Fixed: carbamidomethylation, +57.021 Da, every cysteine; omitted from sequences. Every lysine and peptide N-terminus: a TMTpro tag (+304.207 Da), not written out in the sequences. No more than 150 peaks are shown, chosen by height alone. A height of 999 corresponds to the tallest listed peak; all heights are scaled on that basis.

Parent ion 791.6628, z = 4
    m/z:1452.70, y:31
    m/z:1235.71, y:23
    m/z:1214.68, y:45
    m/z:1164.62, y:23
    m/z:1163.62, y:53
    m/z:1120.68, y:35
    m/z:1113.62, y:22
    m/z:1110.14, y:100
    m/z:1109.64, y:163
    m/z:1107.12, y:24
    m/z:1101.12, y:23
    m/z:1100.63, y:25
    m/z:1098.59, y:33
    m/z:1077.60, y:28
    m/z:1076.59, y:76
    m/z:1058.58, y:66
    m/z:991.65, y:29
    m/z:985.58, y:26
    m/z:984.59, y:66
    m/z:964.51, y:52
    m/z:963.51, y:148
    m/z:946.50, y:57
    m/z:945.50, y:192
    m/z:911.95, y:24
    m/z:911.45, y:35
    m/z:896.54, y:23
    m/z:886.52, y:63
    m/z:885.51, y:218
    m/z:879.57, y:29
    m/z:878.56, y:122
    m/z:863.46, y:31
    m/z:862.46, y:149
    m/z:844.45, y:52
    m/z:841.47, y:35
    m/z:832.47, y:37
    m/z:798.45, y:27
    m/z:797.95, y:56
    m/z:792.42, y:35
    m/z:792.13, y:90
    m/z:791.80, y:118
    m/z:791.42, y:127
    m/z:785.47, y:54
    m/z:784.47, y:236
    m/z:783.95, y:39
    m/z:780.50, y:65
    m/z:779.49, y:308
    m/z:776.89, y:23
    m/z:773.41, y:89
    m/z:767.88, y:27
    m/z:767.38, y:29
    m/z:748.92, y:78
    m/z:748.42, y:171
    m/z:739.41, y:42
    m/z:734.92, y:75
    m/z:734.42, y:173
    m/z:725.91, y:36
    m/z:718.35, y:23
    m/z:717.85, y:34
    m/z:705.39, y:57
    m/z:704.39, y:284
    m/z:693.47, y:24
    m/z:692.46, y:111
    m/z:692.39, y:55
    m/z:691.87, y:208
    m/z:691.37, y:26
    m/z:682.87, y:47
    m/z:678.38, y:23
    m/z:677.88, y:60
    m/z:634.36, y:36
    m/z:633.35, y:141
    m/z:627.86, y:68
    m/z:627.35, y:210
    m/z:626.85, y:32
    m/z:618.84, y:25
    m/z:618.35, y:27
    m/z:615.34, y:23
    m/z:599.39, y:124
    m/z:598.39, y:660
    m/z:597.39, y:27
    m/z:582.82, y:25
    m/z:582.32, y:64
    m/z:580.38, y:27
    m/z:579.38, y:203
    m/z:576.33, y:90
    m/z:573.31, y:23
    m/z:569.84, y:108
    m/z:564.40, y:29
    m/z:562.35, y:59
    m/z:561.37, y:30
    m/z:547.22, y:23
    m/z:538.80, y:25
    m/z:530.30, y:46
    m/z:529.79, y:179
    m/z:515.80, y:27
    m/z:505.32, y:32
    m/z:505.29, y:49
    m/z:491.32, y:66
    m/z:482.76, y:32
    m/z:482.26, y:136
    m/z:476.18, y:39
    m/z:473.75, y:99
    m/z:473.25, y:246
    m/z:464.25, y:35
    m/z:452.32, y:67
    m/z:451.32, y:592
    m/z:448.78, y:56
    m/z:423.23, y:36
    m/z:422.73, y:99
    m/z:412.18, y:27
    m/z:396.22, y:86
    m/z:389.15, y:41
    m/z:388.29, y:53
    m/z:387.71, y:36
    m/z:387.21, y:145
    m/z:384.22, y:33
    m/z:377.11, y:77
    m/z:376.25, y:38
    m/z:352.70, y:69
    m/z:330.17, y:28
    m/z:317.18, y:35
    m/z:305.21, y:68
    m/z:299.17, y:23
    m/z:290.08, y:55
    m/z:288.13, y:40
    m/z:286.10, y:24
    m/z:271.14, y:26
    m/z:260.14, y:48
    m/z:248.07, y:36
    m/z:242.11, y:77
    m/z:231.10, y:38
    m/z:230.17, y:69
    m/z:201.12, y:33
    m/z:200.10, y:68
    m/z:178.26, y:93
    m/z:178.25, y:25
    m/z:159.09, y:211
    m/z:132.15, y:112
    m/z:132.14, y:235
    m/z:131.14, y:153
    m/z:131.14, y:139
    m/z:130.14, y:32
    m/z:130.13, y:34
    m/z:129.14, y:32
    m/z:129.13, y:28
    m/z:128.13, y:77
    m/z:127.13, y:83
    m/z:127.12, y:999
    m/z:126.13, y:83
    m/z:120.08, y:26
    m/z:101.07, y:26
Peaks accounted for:
y1+	451.32
y2+	598.39
y3+	784.47
y4+	885.51
y5+	984.59
y6+	1113.62
y7+	1214.68
b1+	376.25
b2+	505.29
b3+	576.33
b4+	633.35
b5+	704.39
b7+	862.46
b8+	963.51
b9+	1076.59
b10+	1163.62
b12+	1452.70
y2-H2O+	580.38
y3-NH3++	384.22
b4-H2O+	615.34
b6-H2O+	773.41
b7-H2O+	844.45
b8-H2O+	945.50
b9-H2O+	1058.58
int AQ	200.10
int LS	201.12
int TE	231.10
int SC	248.07
int TW-CO	260.14
int AQA	271.14
int TW	288.13
int CE	290.08
int VAQ	299.17
int TEV	330.17
int SCE	377.11
int CEV	389.15
int SCEV	476.18
Q immonium	101.07
F immonium	120.08
W immonium	159.09
cleaved tag	305.21
reporter	126.13
reporter	127.12
reporter	127.13
reporter	128.13
reporter	129.13
reporter	129.14
reporter	130.13
reporter	130.14
reporter	131.14
reporter	131.14
reporter	132.14
reporter	132.15
y1+ 13C	452.32
y2+ 13C	599.39
b4+ 13C	634.36
b5+ 13C	705.39
y3+ 13C	785.47
b7+ 13C	863.46
y4+ 13C	886.52
b8-H2O+ 13C	946.50
b8+ 13C	964.51
y5+ 13C	985.58
b9+ 13C	1077.60
b10+ 13C	1164.62
Rank 1: AEAGASATLSCEVAQAQTEVTWFK (0.99)
Modifications: only the fixed ones | Calculated monoisotopic mass: 3162.6153 Da | Mass error: +2.2 ppm | Matched intensity: 55% | Backbone bonds with an ion: 17 of 23 | Source protein: Obscurin (Obscn, A2AAJ9) | Neutral mass: 3162.622 Da | Stretches of unproven order: S6-A7, C11-E12, V13-Q17

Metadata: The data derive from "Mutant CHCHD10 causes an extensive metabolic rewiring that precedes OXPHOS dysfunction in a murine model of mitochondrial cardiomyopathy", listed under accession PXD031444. Species of origin: Mus musculus. The proteins had been digested by trypsin. Which instrument and fragmentation? Orbitrap Fusion Lumos and HCD.